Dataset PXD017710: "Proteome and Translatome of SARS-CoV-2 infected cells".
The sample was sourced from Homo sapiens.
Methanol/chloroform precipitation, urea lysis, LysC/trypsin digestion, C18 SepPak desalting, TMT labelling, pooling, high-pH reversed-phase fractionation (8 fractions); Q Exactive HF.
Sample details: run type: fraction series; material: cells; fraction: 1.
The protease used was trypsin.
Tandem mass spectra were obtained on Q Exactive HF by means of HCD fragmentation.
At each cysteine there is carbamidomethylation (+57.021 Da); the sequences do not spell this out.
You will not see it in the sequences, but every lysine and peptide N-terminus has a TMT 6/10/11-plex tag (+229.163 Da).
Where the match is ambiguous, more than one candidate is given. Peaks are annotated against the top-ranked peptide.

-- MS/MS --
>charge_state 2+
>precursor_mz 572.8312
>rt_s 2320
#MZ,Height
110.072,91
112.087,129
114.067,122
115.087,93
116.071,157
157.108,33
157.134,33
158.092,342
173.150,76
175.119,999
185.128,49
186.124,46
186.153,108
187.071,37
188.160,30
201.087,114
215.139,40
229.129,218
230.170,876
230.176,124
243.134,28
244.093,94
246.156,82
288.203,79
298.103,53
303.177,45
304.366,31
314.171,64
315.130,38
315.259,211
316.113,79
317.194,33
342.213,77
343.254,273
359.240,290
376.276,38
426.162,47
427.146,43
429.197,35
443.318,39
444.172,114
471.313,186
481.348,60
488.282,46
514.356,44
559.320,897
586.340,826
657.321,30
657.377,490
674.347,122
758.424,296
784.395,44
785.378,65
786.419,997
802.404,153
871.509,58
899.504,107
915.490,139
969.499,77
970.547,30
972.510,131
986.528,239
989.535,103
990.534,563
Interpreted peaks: y_1+ at 175.12, y_2+ at 246.16, y_3+ at 359.24, y_4+ at 488.28, y_5+ at 559.32, y_6+ at 674.35, y_7+ at 802.40, b_1+ at 343.25, b_2+ at 471.31, b_3+ at 586.34, b_4+ at 657.38, b_5+ at 786.42, b_6+ at 899.50, b_7+ at 970.55, y_1-H2O+ at 157.11, y_1-NH3+ at 158.09, y_2-NH3+ at 229.13, y_3-NH3+ at 342.21, y_6-NH3+ at 657.32, y_7-H2O+ at 784.40, y_7-NH3+ at 785.38, a_1+ at 315.26, a_2+ at 443.32, a_5+ at 758.42, a_6+ at 871.51, internal IA-CO at 157.13, internal IA at 185.13, internal DA at 187.07, internal AE at 201.09, internal EI-CO at 215.14, internal EI at 243.13, internal QD at 244.09, internal DAE-H2O at 298.10, internal AEI at 314.17, internal QDA at 315.13, internal DAE at 316.11, internal DAEI at 429.20, internal QDAE at 444.17, immonium R-NH3 at 112.09, tag ion at 230.17
Match: LQDAEIAR
Est. probability: 99%
Lower-ranked matches: none found
Modified residues: only the fixed ones
Theoretical neutral mass: 1143.6451 Da
Precursor mass error: +2.4 ppm
Precursor neutral mass: 1143.648 Da
Order taken from the database: none